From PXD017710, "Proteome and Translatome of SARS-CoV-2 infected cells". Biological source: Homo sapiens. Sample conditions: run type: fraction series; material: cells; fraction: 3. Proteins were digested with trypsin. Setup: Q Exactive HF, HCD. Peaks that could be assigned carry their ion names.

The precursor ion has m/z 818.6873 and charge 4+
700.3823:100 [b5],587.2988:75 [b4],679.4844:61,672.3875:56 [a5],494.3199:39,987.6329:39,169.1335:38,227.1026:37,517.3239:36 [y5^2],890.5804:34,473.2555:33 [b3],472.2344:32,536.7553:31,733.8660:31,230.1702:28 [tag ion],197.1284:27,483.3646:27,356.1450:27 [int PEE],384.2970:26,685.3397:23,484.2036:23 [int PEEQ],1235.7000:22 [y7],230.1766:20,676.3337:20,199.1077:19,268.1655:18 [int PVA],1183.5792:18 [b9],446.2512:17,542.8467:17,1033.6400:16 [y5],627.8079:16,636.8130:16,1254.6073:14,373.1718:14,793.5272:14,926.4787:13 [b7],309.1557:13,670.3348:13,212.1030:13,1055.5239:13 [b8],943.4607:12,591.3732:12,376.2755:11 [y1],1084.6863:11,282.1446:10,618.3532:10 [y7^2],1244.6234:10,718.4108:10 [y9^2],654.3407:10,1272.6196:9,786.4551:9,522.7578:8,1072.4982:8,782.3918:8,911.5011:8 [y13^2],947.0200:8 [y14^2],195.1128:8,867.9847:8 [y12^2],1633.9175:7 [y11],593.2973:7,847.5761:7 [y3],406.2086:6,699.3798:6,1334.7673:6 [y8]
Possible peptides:
1) [TMT6plex]-AGDNIPEEQPVASTPTTVSDGENK[TMT6plex]K[TMT6plex], probability 0.99
Modified residues: a TMT 6/10/11-plex tag on the N-terminus, a TMT 6/10/11-plex tag on K24 and a TMT 6/10/11-plex tag on K25 | Chemical formula: C131[13C]12H234N33[15N]3O50 | Calculated monoisotopic mass: 3270.7188 Da | Precursor error: +0.4 ppm | Backbone bonds with an ion: 16 of 24 | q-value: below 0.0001 | Species: Homo sapiens | Precursor neutral mass: 3270.720 Da | Residues the ladder does not order: A1-D3, P6-E7, P10-V11, P15-T16, S19-D20, G21-E22, N23-K24